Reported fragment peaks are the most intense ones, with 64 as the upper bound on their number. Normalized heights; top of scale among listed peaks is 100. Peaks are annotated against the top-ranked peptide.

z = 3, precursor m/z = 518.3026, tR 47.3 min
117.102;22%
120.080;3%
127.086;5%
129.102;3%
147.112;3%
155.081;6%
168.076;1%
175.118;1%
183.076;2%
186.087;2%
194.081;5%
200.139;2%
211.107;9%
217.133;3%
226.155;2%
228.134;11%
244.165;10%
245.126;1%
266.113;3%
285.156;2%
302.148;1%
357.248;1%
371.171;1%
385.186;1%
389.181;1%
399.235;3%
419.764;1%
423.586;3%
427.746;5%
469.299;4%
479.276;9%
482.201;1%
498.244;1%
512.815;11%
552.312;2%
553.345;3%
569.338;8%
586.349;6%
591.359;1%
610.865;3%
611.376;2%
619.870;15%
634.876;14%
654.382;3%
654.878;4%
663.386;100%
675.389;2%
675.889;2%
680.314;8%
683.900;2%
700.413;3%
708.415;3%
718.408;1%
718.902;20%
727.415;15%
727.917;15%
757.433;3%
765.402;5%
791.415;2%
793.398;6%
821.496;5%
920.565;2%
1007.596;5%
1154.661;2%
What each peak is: 120.080 = Imm-F; 127.086 = int. GP-CO; 155.081 = int. GP; 186.087 = int. QG; 200.139 = a2; 211.107 = b2-NH3; 228.134 = b2; 245.126 = y2-NH3; 285.156 = b3; 302.148 = int. GPF; 389.181 = int. GPFS; 419.764 = y7^2; 423.586 = y11^3; 469.299 = y8^2; 512.815 = y9^2; 552.312 = y5-NH3; 569.338 = y5; 586.349 = y10^2; 634.876 = y11^2; 654.382 = y12-H2O^2; 654.878 = y12-NH3^2; 663.386 = y12^2; 700.413 = int. PFSVIR; 708.415 = y6-NH3; 718.408 = y13-H2O^2; 718.902 = y13-NH3^2; 727.415 = y13^2; 727.917 = y13^2 isotope; 821.496 = y7-NH3; 920.565 = y8-NH3; 1007.596 = y9-NH3; 1154.661 = y10-NH3
Putative peptide: VQGPFSVIRPPLRS [0.99]
Molecular formula: C71H117N21O18; Theoretical neutral mass: 1551.8885 Da; Error: -1.7 ppm; Matched intensity: 68%; Precursor neutral mass: 1551.886 Da

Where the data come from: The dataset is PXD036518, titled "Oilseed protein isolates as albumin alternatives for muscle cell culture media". Sample details: organism: Brassica napus; material: rapeseed protein isolate; extract: alkaline extraction, acid precipitation, soluble at pH 7.2, ultrafiltration 3 kDa. The enzyme used for digestion was trypsin. Data were collected with HCD fragmentation on Orbitrap Exploris 480.